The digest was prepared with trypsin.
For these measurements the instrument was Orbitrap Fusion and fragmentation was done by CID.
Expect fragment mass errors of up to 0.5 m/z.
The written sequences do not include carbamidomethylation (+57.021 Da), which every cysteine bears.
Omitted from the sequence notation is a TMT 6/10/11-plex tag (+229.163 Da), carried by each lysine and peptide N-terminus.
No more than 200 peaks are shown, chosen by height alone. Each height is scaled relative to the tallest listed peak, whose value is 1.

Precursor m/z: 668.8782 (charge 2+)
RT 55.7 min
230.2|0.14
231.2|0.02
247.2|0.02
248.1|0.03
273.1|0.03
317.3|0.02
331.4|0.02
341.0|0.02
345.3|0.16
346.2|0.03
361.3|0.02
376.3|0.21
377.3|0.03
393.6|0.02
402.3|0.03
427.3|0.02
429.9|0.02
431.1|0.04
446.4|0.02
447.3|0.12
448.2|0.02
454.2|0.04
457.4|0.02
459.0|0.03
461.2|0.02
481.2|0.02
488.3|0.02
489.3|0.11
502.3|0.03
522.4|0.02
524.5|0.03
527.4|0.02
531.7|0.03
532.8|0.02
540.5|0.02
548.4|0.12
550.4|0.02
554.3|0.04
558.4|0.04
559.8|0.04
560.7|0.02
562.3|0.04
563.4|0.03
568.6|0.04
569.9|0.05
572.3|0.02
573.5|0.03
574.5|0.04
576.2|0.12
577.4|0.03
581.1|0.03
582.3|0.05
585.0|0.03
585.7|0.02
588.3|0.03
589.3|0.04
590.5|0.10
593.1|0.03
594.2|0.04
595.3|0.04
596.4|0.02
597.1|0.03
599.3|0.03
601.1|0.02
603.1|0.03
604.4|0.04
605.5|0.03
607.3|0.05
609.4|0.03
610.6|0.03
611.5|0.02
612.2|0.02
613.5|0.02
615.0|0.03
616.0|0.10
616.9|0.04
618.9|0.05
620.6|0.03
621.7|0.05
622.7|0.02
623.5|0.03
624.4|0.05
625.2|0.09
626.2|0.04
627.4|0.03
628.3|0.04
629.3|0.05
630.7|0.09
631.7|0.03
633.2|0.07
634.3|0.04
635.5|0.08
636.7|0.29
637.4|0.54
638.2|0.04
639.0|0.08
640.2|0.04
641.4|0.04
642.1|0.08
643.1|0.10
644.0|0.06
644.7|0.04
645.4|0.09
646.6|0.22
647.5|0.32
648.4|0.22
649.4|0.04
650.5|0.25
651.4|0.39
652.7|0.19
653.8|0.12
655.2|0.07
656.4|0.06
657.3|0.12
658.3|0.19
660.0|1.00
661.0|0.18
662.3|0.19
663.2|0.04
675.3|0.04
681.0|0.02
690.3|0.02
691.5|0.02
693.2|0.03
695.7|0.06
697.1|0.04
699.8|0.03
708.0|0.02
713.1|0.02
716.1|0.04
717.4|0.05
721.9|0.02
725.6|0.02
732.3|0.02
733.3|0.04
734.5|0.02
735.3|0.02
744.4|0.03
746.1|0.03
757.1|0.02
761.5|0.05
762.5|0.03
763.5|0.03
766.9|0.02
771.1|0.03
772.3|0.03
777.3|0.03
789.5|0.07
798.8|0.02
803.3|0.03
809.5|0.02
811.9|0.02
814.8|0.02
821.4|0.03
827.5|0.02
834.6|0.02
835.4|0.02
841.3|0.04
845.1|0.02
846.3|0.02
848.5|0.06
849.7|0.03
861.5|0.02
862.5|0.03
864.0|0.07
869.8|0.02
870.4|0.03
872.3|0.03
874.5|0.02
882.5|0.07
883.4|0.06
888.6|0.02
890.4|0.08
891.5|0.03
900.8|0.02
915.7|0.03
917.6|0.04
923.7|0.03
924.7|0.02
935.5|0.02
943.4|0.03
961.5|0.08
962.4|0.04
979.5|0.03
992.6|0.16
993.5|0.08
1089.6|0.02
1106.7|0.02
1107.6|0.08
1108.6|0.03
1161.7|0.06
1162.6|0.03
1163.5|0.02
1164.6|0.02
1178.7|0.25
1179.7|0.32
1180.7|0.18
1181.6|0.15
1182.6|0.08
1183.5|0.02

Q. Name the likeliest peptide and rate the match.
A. DGSSVNTAK (confidence 0.99)

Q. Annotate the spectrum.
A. 376.3 y1, 447.3 y2, 548.4 y3, 662.3 y4, 848.5 y6, 935.5 y7, 992.6 y8, 345.3 b1, 402.3 b2, 489.3 b3, 576.2 b4, 675.3 b5, 789.5 b6, 890.4 b7, 961.5 b8, 645.4 y4-NH3, 657.3 b5-H2O, 943.4 b8-H2O, 660.0 parent-H2O²⁺, 377.3 y1 iso1, 448.2 y2 iso1, 577.4 b4 iso1, 663.2 y4 iso1, 849.7 y6 iso1, 891.5 b7 iso1, 962.4 b8 iso1, 993.5 y8 iso1

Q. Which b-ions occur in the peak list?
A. b1, b2, b3, b4, b5, b6, b7 and b8.

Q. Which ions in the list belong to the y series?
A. y1, y2, y3, y4, y6, y7 and y8.

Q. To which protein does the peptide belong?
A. Protein moonraker (KIAA0753, Q2KHM9), residues 710 to 718.

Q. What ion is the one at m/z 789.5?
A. The peak at m/z 789.5 is the ion b6, which here means the first 6 residues (DGSSVN), charge 1+.